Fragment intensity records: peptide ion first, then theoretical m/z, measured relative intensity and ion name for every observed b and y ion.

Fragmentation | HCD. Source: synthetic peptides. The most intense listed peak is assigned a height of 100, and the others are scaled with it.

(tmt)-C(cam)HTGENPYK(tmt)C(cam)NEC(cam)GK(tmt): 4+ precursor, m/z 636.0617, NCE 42
264.134 55 b2++
314.657 46 b3++
343.168 46 b4++
376.276 28 y1
390.201 66 b1
407.689 54 b5++
433.297 99 y2
464.711 76 b6++
513.237 15 b7++
527.260 100 b2
538.611 7 y9+++
593.328 92 y3
628.307 20 b3
677.355 61 y7++
685.329 20 b4
722.370 28 y4
758.886 28 y8++
807.413 83 y9++
814.372 24 b5
836.413 19 y5
864.434 7 y10++
928.414 33 b6
996.444 15 y6

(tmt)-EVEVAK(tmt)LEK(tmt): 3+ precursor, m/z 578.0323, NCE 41
359.213 100 b1
376.276 66 y1
458.281 46 b2
488.334 19 y4++
505.318 50 y2
523.852 28 y5++
557.847 49 b6++
573.387 46 y6++
587.324 98 b3
614.389 25 b7++
618.402 61 y3
637.908 44 y7++
678.911 34 b8++
686.392 52 b4
687.442 63 y8++
757.429 34 b5
975.660 11 y4
1046.697 15 y5
1145.766 6 y6
1274.808 4 y7

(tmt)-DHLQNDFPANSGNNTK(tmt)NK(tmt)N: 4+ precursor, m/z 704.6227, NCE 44
241.632 15 b2++
298.174 6 b3++
345.197 53 b1
362.203 22 b4++
419.224 9 b5++
476.738 24 b6++
481.313 1 y4++
482.256 100 b2
490.319 4 y2
531.837 2 y5++
588.859 2 y6++
595.340 32 b3
604.362 5 y3
674.391 2 y8++
717.907 3 y9++
723.399 5 b4
774.928 2 y10++
810.447 2 y11++
837.442 2 b5
858.973 2 y12++
952.469 7 b6

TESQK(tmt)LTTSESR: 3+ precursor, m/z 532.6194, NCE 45
175.119 54 y1
231.098 72 b2
262.151 100 y2
318.130 8 b3
391.194 7 y3
478.226 29 y4
575.835 12 y8++
579.273 53 y5
639.864 3 y9++
680.321 56 y6
683.380 19 y10++
793.405 33 y7

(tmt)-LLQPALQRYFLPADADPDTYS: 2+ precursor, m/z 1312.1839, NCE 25
343.254 3 b1
456.338 4 b2
582.241 8 y5
584.397 12 b3
768.305 3 y7
786.977 1 b11++
865.571 1 b6
928.535 30 b14++
964.054 4 b15++
993.629 1 b7
1021.567 100 b16++
1051.422 16 y10
1070.094 2 b17++
1127.607 26 b18++
1164.505 2 y11
1178.131 5 b19++
1259.663 16 b20++
1459.862 3 b10
1572.946 11 b11
1856.063 2 b14

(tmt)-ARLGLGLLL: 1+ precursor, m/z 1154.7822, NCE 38
301.207 43 b1
415.292 100 y4
457.308 89 b2
528.376 13 y5
570.393 17 b3
585.397 17 y6
627.414 14 b4
797.519 17 b6
910.604 25 b7
1023.688 29 b8

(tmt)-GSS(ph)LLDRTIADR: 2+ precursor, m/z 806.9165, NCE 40
175.119 100 y1
287.192 21 b1
290.146 4 y2
361.183 4 y3
366.212 3 y6++
374.224 16 b2
474.267 4 y4
536.809 2 y9++
575.315 10 y5
731.416 8 y6

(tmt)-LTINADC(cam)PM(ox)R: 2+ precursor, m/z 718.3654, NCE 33
175.119 42 y1
343.254 64 b1
419.207 6 y3
444.302 40 b2
557.386 24 b3
579.238 43 y4
671.429 21 b4
742.466 10 b5
765.302 1 y6
857.493 100 b6
879.345 3 y7
1017.524 19 b7
1093.476 4 y9

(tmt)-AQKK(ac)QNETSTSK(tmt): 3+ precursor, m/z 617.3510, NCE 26
364.237 19 b4++
376.276 24 y1
428.266 26 b5++
463.308 53 y2
485.288 22 b6++
549.809 81 b7++
557.361 14 b3
562.293 6 y8++
564.355 52 y3
600.333 54 b8++
643.849 19 b9++
651.387 100 y4
694.373 6 b10++
727.466 19 b4
752.435 85 y5
855.525 15 b5
881.478 22 y6
995.521 21 y7
1123.579 7 y8

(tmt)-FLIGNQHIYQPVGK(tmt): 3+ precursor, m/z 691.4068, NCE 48
376.276 27 y1
377.239 70 b1
433.297 53 y2
490.323 100 b2
520.298 2 b7++
532.366 15 y3
603.407 51 b3
629.418 41 y4
660.428 36 b4
722.401 1 b10++
757.477 1 y5
774.471 42 b5
902.530 27 b6
920.540 2 y6
1039.589 1 b7